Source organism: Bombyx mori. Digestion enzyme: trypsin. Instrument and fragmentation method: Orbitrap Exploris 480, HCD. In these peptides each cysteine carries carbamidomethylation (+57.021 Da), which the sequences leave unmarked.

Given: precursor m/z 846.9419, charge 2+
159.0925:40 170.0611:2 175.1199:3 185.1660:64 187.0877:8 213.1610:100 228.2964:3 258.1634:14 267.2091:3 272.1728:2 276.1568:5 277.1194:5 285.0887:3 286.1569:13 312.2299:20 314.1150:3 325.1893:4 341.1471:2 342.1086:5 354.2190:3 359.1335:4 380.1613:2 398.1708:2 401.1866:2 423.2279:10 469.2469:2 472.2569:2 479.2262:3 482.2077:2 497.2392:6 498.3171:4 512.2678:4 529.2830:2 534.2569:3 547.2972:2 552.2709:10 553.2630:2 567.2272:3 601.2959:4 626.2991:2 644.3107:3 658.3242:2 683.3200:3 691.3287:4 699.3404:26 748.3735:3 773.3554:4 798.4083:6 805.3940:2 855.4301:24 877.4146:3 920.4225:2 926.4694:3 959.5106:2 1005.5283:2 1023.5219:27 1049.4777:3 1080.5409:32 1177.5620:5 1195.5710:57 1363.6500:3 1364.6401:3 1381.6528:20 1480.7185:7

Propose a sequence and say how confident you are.
  VIVWN[Deamidated]GPAGVFEFEK [near certain, 99%]

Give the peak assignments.
159.0925 = Imm-W, 185.1660 = a2, 213.1610 = b2, 258.1634 = int(VW-28), 276.1568 = y2, 277.1194 = int(FE), 286.1569 = int(VW), 312.2299 = b3, 325.1893 = int(PAGV), 341.1471 = int(N[Deamidated]GPA), 401.1866 = int(VWN[Deamidated]), 423.2279 = y3, 472.2569 = int(PAGVF), 512.2678 = y9(2+), 534.2569 = y4-18, 552.2709 = y4, 691.3287 = y12(2+), 699.3404 = y5, 798.4083 = y6, 855.4301 = y7, 926.4694 = y8, 1023.5219 = y9, 1080.5409 = y10, 1177.5620 = y11-18, 1195.5710 = y11, 1363.6500 = y12-18, 1381.6528 = y12, 1480.7185 = y13

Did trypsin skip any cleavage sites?
There are none.

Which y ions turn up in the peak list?
y2, y3, y4, y5, y6, y7, y8, y9, y10, y11, y12 and y13.

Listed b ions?
b2 and b3.